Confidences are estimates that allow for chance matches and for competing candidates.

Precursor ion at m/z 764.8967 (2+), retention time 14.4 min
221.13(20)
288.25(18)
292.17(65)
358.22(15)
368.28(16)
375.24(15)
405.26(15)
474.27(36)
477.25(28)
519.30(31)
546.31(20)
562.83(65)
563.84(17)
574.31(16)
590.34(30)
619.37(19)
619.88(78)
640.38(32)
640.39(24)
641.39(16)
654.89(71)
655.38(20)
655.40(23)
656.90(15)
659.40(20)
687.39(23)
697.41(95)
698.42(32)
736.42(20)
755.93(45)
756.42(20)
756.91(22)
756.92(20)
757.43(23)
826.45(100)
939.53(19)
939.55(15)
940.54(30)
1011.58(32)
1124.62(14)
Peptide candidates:
#1 GYALNALEGHSQLR (very high)
Modifications: none
Calculated monoisotopic mass: 1527.7794 Da
Precursor mass error: -0.4 ppm
Protein's organism: Saccharomyces cerevisiae
Measured neutral mass: 1527.779 Da
Specificity: one end was not made by the enzyme
Fragment annotation: y2 +LR = 288.25, y5 +HSQ = 640.38, y6 +G = 697.41, y7 +E = 826.45, y8 +L = 939.53, y10 +NA = 1124.62, y10^2 = 562.83, y11^2 +L = 619.37, y12^2 +A = 654.89, y13^2 +Y = 736.42, b2 +GY = 221.13, b3 +A = 292.17, b4 +L = 405.26, b5 +N = 519.30, b6 +A = 590.34, p-H2O^2 = 755.93, y6 13C = 698.42

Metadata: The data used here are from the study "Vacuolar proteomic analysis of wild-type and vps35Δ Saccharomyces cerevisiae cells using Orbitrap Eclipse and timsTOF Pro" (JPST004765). Biological source: Saccharomyces cerevisiae. Sample details: strain: BY4741; material: isolated vacuoles; genotype: wild type; time: stationary phase. The digest was prepared with trypsin. MS2 resolution: low (0.5 m/z tolerance).